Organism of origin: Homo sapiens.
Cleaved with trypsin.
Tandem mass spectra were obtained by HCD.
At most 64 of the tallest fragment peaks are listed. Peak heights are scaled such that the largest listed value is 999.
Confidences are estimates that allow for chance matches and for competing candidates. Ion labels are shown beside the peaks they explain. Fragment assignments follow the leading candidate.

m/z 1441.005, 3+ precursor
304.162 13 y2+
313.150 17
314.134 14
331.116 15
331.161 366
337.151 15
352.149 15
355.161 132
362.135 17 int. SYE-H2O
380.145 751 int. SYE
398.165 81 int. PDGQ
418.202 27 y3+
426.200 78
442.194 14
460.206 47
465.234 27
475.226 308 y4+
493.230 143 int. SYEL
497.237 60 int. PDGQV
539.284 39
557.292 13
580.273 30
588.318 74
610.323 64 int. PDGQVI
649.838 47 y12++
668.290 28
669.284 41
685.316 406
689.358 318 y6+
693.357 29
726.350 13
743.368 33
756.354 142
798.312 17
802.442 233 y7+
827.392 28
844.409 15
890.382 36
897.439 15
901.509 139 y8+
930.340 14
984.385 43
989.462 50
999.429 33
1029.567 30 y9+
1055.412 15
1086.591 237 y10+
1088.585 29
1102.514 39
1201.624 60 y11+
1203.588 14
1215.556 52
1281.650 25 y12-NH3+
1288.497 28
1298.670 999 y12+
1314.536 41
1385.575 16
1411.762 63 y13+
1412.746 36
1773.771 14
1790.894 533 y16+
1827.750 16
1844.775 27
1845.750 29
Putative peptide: [Carbamyl]-LC[Carbamidomethyl]YVALDSEQEMAMAASSSSVEKSYELPDGQVITIGNER [90%]
Elemental formula: C181H290N48O68S3
Monoisotopic mass: 4319.9872 Da
Bond coverage: 12 of 38
Protein: Putative beta-actin-like protein 3 (POTEKP, Q9BYX7)
Organism: Homo sapiens
Order not shown by the fragments: L1-K23, S24-E26, T34-I35, E38-R39